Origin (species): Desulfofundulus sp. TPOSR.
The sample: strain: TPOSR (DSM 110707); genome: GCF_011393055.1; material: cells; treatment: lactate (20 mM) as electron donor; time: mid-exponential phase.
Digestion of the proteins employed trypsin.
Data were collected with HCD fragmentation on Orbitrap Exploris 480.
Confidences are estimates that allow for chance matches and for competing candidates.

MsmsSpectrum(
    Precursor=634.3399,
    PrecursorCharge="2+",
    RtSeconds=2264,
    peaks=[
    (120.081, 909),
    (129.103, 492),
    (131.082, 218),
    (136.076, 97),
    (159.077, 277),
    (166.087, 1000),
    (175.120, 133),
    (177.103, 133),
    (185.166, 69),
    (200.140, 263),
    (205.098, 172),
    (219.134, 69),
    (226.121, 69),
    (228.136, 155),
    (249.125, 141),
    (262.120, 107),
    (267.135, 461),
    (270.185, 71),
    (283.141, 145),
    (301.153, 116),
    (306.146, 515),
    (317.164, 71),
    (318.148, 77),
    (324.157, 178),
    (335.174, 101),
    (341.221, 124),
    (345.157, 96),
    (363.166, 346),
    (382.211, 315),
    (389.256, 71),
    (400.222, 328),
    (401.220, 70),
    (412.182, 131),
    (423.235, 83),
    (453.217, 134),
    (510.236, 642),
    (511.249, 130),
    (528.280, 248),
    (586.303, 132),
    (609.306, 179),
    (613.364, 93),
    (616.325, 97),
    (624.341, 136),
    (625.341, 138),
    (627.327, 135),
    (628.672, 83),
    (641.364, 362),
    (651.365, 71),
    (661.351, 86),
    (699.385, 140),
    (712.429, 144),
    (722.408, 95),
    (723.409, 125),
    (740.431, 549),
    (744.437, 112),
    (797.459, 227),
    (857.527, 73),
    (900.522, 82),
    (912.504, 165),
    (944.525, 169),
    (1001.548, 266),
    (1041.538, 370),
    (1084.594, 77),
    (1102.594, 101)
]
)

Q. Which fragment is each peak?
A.
m/z 166.087: y1
m/z 267.135: y2
m/z 324.157: y3
m/z 301.153: b3
m/z 400.222: b4
m/z 528.280: b5
m/z 641.364: b6
m/z 740.431: b7
m/z 797.459: b8
m/z 944.525: b9
m/z 1001.548: b10
m/z 1102.594: b11
m/z 249.125: y2-H2O
m/z 306.146: y3-H2O
m/z 453.217: y4-H2O
m/z 510.236: y5-H2O
m/z 609.306: y6-H2O
m/z 283.141: b3-H2O
m/z 382.211: b4-H2O
m/z 511.249: b5-NH3
m/z 624.341: b6-NH3
m/z 723.409: b7-NH3
m/z 625.341: precursor-H2O(2+)
m/z 131.082: int. GT-CO
m/z 159.077: int. GT
m/z 177.103: int. GF-CO
m/z 200.140: int. VQ-CO
m/z 205.098: int. GF
m/z 228.136: int. VQ
m/z 262.120: int. GFG
m/z 270.185: int. LVG
m/z 341.221: int. VQL
m/z 363.166: int. GFGT
m/z 120.081: imm F

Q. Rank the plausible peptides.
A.
- GDKVQLVGFGTF | 99%

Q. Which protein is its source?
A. Integration host factor subunit alpha (GFC01_04250, A0A6N7IPI3, Desulfofundulus thermobenzoicus), residues 39 to 50 (other genes whose proteins hold it: 1).

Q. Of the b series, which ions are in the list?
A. b3, b4, b5, b6, b7, b8, b9, b10 and b11.

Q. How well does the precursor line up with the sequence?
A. Computed m/z 634.3377, giving +3.5 ppm error.